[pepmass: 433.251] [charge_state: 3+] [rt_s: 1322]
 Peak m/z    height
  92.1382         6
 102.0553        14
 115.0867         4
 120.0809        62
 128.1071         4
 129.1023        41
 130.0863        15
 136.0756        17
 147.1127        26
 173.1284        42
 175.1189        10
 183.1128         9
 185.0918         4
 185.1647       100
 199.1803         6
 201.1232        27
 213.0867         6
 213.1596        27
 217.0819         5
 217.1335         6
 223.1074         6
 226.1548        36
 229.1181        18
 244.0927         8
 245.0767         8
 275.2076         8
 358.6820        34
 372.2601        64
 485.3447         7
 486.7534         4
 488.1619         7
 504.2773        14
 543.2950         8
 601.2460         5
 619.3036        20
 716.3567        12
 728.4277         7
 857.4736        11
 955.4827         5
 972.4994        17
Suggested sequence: IVLDENEIPKK - 99%
Mods: none | Formula: C58H100N14O19 | Calculated monoisotopic mass: 1296.7289 Da | Share of listed intensity explained: 63% | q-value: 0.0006 | From protein: Tryptophan synthase beta chain 2 (trpB2, O27520) | Protein's organism: Methanothermobacter thermautotrophicus | Measured neutral mass: 1296.731 Da
Matched peaks: 102.0553 immonium E, 129.1023 y1-H2O, 130.0863 y1-NH3, 147.1127 y1, 185.1647 a2, 201.1232 int. LD-CO, 213.1596 b2, 217.0819 int. DE-CO, 226.1548 int. PK, 229.1181 int. LD, 244.0927 int. EN, 245.0767 int. DE, 275.2076 y2, 372.2601 y3, 485.3447 y4, 486.7534 y8++, 488.1619 int. DENE, 543.2950 y9++, 728.4277 y6, 857.4736 y7, 972.4994 y8

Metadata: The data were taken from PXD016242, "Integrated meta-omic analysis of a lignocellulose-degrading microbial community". Sample conditions: organism: SEM1b microbial consortium (Ruminiclostridium thermocellum, Coprothermobacter proteolyticus, Methanothermobacter thermautotrophicus and others); material: cells from culture; medium: spruce cellulose medium; time: 23 h. Proteolytic enzyme: trypsin. The instrument in this experiment was Q Exactive; ions were fragmented by HCD.